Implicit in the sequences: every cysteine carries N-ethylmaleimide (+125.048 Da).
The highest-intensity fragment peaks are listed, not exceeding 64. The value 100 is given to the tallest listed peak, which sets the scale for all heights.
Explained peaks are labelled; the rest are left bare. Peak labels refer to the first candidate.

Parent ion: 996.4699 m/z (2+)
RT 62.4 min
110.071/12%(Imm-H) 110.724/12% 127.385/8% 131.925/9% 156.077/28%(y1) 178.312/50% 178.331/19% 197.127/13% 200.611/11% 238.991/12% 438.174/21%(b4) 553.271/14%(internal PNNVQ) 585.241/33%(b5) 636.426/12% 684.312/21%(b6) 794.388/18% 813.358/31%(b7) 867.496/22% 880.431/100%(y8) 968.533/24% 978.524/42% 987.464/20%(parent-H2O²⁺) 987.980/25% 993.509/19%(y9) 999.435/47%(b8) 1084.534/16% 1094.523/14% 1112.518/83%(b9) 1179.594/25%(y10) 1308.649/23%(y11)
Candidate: NADHFVEWIPNNVQTAH
Estimated probability: 0.90
PTMs: none; Precursor error: -1.7 ppm; Precursor neutral mass: 1990.925 Da; Residues whose order the peaks leave open: N1-H4, P10-A16

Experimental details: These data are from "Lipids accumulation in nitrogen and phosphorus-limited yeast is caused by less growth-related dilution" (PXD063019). Organisms in this study: Yarrowia lipolytica and Rhodotorula toruloides. Protease used: trypsin. MS/MS fragmentation: HCD.